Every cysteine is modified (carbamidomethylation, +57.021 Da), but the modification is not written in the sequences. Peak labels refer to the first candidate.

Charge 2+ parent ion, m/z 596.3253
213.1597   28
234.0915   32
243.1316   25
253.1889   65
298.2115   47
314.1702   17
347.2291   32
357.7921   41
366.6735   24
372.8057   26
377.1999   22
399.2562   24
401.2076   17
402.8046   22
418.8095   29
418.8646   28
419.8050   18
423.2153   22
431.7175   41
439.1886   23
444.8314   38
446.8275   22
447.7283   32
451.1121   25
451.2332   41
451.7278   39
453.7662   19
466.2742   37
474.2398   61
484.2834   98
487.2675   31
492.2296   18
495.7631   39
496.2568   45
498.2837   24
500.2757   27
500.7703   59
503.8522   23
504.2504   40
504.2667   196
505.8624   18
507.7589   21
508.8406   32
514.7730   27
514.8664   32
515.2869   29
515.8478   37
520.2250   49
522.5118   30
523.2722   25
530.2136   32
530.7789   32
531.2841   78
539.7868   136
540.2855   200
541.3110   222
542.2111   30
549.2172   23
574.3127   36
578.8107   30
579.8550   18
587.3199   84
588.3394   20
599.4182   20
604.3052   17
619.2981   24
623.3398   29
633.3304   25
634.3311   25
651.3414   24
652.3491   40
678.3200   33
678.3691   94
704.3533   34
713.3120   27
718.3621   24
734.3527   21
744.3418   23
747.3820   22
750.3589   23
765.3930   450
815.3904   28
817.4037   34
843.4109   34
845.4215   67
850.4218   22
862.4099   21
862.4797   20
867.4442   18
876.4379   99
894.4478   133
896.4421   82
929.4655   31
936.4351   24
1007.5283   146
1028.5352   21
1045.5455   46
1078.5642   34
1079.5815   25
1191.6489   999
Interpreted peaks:
1191.6489  parent
765.3930  y7
541.3110  y5
504.2667  y9^2
1007.5283  y9
539.7868  y10^2
894.4478  y8
876.4379  y8-H2O
484.2834  y4
678.3691  y6
587.3199  parent-H2O^2
845.4215  b8
298.2115  b3
1045.5455  b10
495.7631  y9-NH3^2
466.2742  y4-H2O
1078.5642  y10
347.2291  y3
447.7283  y8^2
530.7789  y10-H2O^2
633.3304  b6-H2O
523.2722  b10^2
651.3414  b6
423.2153  b8^2
747.3820  y7-H2O
314.1702  internal ALE
Assignment: LALESHGHTVK (prob. 99%)
Modified residues: none; Chemical formula: C52H86N16O16; Monoisotopic mass: 1190.6408 Da; Explained intensity: 57%; Backbone bonds with an ion: 9 of 10; Termini: one end was not made by the enzyme; Residues the ladder does not order: T9-V10

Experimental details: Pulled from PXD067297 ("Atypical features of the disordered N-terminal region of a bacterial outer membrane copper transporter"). Material from Caulobacter vibrioides NA1000 was analysed. Digestion was done with trypsin. Acquisition was done on timsTOF Pro.